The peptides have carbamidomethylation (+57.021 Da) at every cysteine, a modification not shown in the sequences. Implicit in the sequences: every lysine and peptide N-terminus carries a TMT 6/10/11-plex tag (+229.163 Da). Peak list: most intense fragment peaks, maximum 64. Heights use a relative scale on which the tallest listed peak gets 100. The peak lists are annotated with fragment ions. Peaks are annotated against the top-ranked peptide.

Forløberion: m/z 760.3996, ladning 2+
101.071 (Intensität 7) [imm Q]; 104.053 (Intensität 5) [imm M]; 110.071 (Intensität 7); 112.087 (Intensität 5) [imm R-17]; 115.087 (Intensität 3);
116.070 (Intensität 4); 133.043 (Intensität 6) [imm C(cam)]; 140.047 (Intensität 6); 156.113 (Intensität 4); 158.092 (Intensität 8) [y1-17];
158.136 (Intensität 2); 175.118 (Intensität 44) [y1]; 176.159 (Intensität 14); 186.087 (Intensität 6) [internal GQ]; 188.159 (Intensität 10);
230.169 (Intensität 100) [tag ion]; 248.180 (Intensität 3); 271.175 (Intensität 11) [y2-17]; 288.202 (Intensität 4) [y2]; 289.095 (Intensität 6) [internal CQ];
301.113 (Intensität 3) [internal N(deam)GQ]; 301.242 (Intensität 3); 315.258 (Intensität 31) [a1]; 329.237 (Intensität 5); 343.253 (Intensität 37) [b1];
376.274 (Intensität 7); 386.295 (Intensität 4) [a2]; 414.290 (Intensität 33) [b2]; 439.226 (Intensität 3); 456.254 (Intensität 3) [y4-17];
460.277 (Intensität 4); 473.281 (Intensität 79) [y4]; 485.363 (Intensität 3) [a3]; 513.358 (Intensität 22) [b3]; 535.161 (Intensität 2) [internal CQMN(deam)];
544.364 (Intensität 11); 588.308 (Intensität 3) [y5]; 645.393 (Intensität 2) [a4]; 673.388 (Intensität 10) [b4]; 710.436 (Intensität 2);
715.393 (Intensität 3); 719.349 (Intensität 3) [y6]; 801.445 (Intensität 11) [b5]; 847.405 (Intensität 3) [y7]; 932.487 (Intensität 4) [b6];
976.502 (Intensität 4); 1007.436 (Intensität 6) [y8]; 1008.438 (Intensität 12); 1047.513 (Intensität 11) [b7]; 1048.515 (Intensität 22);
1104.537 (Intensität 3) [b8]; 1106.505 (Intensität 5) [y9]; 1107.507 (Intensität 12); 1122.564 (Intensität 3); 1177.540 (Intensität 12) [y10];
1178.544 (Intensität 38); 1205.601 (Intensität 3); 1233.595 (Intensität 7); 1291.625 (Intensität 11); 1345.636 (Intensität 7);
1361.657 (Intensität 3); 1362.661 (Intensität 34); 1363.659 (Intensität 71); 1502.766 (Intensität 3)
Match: IAVCQMN(deam)GQLR (0.99)
Formula: C60[13C]4H111N18[15N]O19S2
Calculated mass: 1518.7850 Da
Intensity explained: 60%
Bonds covered: 10 of 10
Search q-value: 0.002
Neutral mass: 1518.785 Da
Stretches of unproven order: none

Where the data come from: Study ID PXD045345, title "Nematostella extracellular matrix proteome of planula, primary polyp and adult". Sample: Nematostella vectensis. Sample details: material: decellularized mesoglea (extracellular matrix). Digestion of the proteins employed trypsin. Instrument | Q Exactive.